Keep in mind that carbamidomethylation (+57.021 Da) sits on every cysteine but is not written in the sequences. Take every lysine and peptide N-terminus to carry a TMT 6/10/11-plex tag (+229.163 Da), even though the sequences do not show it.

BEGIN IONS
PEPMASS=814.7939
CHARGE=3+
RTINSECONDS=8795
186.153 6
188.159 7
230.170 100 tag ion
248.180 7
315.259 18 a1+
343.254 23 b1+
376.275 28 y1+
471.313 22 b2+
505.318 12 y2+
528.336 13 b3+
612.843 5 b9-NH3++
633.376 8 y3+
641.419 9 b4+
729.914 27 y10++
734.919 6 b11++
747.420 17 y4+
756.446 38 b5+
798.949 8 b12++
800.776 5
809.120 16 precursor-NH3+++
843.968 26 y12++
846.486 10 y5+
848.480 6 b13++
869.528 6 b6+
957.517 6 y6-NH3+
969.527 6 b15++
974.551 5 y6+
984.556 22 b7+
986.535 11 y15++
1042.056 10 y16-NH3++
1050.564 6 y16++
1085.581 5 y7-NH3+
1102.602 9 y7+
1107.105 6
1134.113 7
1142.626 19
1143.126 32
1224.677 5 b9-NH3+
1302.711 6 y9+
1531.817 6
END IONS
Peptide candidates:
1. LQGIDLDRTVQQVNQEK, 99%
Modified residues: only the fixed ones; Molecular formula: C99[13C]8H182N28[15N]2O34; Monoisotopic mass: 2441.3644 Da; Mass error: -1.8 ppm; Matched intensity: 84%; Cleavages seen: 15 of 16; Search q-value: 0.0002; From protein: DNA repair protein RAD50 (RAD50, Q92878); Neutral mass: 2441.360 Da

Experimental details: Species of origin: Homo sapiens. The sample: material: lung tissue; clinical group: never-smoker lung adenocarcinoma without EGFR or ALK alteration; extract: tryptic peptides, high-pH reversed-phase fraction, global proteome; fraction: 21. Enzyme used for proteolysis: trypsin. The instrument was Q Exactive, and the fragmentation method was HCD.